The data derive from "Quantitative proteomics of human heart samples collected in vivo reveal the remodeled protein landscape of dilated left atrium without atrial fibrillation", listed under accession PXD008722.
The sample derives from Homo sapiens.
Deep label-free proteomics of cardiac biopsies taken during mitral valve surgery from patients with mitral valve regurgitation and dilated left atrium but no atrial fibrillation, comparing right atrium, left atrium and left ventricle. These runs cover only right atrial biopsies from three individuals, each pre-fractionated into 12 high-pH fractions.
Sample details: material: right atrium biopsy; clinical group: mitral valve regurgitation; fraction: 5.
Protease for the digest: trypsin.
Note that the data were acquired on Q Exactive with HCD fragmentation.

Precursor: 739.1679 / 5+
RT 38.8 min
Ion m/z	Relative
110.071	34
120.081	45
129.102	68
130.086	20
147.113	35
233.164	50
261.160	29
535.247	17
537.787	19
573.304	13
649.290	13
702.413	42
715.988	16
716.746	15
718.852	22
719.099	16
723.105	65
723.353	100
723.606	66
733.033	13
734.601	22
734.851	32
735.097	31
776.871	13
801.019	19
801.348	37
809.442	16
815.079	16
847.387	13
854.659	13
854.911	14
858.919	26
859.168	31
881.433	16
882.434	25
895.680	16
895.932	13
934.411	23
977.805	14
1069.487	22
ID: LFEENKGMYHFDADAVEHLHHKGNAVLQSQVK, probability 0.60; anything else, probability 0.40
Precursor neutral mass: 3690.803 Da
Identified fragments:
H immonium	110.071
F immonium	120.081
y1-H2O	129.102
y1-NH3	130.086
y1	147.113
a2	233.164
b2	261.160
y6	702.413
y22^3	815.079
b16^2	934.411
y26^3	977.805